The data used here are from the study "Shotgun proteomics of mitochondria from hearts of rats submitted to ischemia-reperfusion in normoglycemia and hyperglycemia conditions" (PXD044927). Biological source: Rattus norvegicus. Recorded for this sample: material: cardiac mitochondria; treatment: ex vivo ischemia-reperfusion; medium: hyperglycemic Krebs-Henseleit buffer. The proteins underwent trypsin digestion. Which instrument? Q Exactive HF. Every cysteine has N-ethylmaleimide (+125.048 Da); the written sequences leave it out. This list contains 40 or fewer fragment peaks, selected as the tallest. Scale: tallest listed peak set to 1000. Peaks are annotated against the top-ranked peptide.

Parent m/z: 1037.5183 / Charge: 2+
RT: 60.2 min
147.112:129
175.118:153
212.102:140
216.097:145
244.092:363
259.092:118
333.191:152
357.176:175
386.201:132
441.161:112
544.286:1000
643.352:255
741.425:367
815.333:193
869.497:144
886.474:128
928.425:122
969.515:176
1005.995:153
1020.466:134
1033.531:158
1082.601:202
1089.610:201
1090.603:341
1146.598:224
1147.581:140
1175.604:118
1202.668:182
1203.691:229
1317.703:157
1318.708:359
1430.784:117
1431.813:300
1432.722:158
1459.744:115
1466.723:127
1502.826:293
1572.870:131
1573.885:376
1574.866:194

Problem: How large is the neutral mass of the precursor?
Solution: Mass (neutral) 2073.022 Da, computed as (m/z − 1.00728) × 2.

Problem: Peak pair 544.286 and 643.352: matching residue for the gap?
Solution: The gap is 99.066, which matches valine (V), residue mass 99.068.

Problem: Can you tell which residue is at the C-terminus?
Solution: It is lysine (K).

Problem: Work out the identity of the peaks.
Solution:
y1 +K	147.112
y2 +W	333.191
y4 +PN	544.286
y5 +V	643.352
y7 +KD	886.474
y9 +IM(ox)	1146.598
y12 +EAI	1459.744
b2 +EN	244.092
b3 +L	357.176
b7	815.333
b8 +I	928.425
y8-CH4SO	969.515
y9-CH4SO	1082.601
b13-CH4SO	1466.723
a2	216.097

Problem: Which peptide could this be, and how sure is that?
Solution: ENLEEEAIIM(ox)KDVPNWK (90%)